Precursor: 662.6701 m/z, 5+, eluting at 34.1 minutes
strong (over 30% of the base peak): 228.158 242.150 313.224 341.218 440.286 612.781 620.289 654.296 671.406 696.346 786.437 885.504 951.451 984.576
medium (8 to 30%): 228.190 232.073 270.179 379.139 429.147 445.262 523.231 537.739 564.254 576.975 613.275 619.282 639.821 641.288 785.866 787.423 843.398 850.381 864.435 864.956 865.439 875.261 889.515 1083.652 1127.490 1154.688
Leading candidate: C(+57.02)PGNC(+57.02)DNGLC(+57.02)TNSC(+57.02)EYEDLVSNC(+57.02)DSLKK, probability 90%
Error: -0.2 ppm; Explained intensity: 9%; Bonds covered: 7 of 27; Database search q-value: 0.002; Source protein: Cysteine-rich secretory protein 3 (CRISP3, O19010); Precursor neutral mass: 3308.314 Da
Peaks accounted for:
429.147  b(4)
639.821  y(11)^2+
785.866  y(13)^2+
850.381  y(14)^2+
864.435  y(7)
875.261  b(8)
951.451  y(8)

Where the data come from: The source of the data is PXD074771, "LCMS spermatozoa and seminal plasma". The sample was sourced from Equus caballus. The sample: material: seminal plasma. Protein cleavage by trypsin. Tandem mass spectra were obtained on Q Exactive HF by means of HCD fragmentation.